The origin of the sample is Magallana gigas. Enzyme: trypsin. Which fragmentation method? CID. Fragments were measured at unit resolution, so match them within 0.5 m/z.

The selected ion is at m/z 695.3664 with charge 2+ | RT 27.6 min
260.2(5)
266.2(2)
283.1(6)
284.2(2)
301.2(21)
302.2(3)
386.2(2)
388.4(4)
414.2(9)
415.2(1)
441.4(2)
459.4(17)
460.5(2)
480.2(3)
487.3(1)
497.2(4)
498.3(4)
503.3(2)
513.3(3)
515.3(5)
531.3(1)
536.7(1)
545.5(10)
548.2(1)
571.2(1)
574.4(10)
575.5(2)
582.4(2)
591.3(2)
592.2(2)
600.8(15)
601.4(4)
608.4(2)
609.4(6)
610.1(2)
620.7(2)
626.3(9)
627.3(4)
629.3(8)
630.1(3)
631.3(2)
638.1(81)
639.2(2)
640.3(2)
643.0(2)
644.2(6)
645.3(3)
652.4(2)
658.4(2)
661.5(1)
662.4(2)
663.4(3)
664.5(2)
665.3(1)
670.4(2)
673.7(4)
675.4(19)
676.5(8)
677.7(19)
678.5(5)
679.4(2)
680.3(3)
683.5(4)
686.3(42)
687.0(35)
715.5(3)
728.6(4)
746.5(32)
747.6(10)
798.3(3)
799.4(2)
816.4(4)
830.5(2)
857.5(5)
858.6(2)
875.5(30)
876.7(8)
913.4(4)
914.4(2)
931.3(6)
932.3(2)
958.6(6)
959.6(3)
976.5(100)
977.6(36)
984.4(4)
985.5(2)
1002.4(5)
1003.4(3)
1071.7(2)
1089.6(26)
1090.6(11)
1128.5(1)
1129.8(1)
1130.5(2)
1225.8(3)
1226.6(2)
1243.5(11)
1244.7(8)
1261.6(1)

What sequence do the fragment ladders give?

The precursor appears at m/z 695.3664 with charge 2+; its neutral mass is 1388.718 Da.

The y-ion series, read from the C-terminus, with a start of 19.018 (water plus a proton):
y2 260.2: +241.2 = possibly K/Q + L/I (order not shown)
y3 388.4: +128.2 = K/Q
y4 459.4: +71.0 = A
y5 574.4: +115.0 = D
y6 675.4: +101.0 = T
y7 746.5: +71.1 = A
y8 875.5: +129.0 = E
y9 976.5: +101.0 = T
y10 1089.6: +113.1 = L/I
MH+ - last y ion: 300.1 = possibly H + Y, or N + W (order not shown)

b ladder as read from the N-terminus, with a proton (1.007) as the base:
b? 301.2: +300.2 = possibly H + Y, or N + W (order not shown)
b? 414.2: +113.0 = L/I
b? 515.3: +101.1 = T
b? 644.2: +128.9 = E
b? 816.4: +172.2 = possibly A + T, or D + G (order not shown)
b? 1002.4: +186.0 = possibly W, or A + D, or E + G, or S + V (order not shown)
b? 1243.5: +241.1 = possibly K/Q + L/I (order not shown)
End of the b ladder to MH+ - H2O: 128.2 = K/Q

Joining the ladders at b 1243.5 and y 260.2: 113.0 = L/I

Sequence with mass gaps: {300.2}LTEATDA(K/Q)L(K/Q). Any L could be I.

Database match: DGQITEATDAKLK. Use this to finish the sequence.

300.2 Da is DGQ, whose residues add up to 300.107.
Total: 1388.715 Da calculated, 1388.718 Da from the precursor.

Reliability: 99%
Fragment assignments:
260.2  y(2)
283.1  b(3)-H2O
301.2  b(3)
386.2  a(4)
388.4  y(3)
414.2  b(4)
415.2  b(4) iso1
459.4  y(4)
460.5  y(4) iso1
497.2  b(5)-H2O
498.3  b(5)-NH3
515.3  b(5)
545.5  y(10) 2+
574.4  y(5)
575.5  y(5) iso1
609.4  y(11) 2+
626.3  b(6)-H2O
638.1  y(12) 2+
644.2  b(6)
645.3  b(6) iso1
675.4  y(6)
676.5  y(6) iso1
686.3  precursor-H2O 2+
746.5  y(7)
747.6  y(7) iso1
798.3  b(8)-H2O
816.4  b(8)
857.5  y(8)-H2O
875.5  y(8)
876.7  y(8) iso1
913.4  b(9)-H2O
958.6  y(9)-H2O
976.5  y(9)
977.6  y(9) iso1
984.4  b(10)-H2O
1002.4  b(10)
1003.4  b(10) iso1
1071.7  y(10)-H2O
1089.6  y(10)
1090.6  y(10) iso1
1243.5  b(12)
1244.7  b(12) iso1